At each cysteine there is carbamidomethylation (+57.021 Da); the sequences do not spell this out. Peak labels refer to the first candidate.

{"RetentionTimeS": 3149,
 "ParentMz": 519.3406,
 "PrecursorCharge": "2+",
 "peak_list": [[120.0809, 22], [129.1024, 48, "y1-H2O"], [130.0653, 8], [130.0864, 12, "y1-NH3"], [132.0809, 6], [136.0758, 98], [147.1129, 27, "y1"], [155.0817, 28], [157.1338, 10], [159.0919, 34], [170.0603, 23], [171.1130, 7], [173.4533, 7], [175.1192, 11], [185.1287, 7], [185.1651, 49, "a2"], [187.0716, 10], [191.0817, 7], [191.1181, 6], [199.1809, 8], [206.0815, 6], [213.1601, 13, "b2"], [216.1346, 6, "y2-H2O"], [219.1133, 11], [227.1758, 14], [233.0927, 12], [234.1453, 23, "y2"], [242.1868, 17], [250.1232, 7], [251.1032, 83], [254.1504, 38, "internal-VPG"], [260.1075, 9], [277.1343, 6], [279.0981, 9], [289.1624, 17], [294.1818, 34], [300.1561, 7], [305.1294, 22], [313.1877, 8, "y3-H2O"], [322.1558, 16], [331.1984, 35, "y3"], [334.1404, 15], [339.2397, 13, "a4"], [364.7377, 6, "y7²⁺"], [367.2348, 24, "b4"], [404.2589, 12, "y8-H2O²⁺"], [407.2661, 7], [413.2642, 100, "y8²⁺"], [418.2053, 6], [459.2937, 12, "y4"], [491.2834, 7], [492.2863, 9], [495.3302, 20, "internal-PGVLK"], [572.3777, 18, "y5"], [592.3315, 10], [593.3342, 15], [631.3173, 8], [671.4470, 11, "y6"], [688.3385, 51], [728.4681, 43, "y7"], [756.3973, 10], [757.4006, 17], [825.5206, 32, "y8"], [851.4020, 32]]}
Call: LVPGVLKPSK [0.99]
Molecular formula: C49H88N12O12
Precursor mass error: +2.1 ppm
Share of listed intensity explained: 42%
Bond coverage: 8 of 9
Measured neutral mass: 1036.667 Da

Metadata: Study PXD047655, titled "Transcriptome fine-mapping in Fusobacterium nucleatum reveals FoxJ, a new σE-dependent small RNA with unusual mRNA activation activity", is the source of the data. The sample was sourced from Fusobacterium nucleatum subsp. nucleatum ATCC 23726. Sample details: strain: ATCC 23726; material: cells; genome: NZ_CP028109.1. Protein cleavage by trypsin. MS2 spectra: HCD, acquired on Orbitrap Fusion.